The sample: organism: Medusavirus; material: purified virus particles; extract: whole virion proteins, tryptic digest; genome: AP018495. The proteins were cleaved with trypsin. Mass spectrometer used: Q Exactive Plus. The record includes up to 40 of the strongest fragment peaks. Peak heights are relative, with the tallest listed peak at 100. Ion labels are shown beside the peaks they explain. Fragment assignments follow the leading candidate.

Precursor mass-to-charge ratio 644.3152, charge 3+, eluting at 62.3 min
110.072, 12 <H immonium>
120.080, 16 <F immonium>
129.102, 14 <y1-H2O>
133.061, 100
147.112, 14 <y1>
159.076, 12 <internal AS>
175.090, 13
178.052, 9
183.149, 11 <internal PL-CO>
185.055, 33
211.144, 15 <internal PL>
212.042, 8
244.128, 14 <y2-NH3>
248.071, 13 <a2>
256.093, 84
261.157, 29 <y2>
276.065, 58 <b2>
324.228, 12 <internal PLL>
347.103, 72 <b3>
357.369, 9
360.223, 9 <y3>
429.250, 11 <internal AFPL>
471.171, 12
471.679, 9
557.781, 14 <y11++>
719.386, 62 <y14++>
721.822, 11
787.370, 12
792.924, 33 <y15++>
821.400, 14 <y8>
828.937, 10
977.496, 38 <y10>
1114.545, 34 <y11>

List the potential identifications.
* DC[+57.0215]AFPLLHGVTASSDVNK (prob. 0.99)

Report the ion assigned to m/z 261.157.
The peak at m/z 261.157 is y2: the last 2 residues (NK), charge 1+.

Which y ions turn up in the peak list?
y1, y2, y3, y8, y10, y11, y14 and y15.